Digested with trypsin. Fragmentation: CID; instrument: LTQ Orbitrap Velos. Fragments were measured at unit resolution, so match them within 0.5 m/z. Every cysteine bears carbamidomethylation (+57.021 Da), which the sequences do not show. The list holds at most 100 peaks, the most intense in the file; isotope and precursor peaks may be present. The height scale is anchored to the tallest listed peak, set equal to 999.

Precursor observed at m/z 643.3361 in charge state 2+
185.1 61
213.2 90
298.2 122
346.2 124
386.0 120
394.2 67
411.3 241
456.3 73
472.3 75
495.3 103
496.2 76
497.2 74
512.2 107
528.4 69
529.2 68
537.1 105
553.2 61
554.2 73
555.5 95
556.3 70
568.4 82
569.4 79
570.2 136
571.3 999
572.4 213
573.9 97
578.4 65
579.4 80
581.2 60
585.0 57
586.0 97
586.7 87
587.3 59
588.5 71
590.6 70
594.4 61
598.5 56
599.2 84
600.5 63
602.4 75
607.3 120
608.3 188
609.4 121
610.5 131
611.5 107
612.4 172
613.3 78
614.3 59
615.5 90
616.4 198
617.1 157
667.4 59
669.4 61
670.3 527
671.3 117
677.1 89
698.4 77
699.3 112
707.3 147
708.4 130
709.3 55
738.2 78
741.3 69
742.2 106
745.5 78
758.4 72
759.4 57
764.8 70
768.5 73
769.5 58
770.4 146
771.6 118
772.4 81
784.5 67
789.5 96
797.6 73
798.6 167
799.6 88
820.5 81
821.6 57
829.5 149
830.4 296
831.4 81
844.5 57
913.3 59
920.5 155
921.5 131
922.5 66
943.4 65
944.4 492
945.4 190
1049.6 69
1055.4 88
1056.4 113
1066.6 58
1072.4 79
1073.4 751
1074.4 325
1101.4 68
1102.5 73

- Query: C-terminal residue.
  Arginine, i.e. R.

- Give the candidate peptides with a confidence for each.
  LVENCVCLLR[Label:13C(6)15N(4)]
Conf.: almost certain, 99%

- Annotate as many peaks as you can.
  b2 (213.2) | y2 (298.2) | y3-NH3 (394.2) | y3 (411.3) | b4 (456.3) | y4-H2O (553.2) | y4-NH3 (554.2) | y4 (571.3) | y4 isotope (572.4) | b5-NH3 (599.2) | b5 (616.4) | y5 (670.3) | y5 isotope (671.3) | y6 (830.4) | y6 isotope (831.4) | y7 (944.4) | y7 isotope (945.4) | y8-H2O (1055.4) | y8-NH3 (1056.4) | y8 (1073.4) | y8 isotope (1074.4) | b9 (1101.4)

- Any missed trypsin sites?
  The peptide contains none.

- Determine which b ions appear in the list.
  b2, b4, b5 and b9.

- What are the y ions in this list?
  y2, y3, y4, y5, y6, y7 and y8.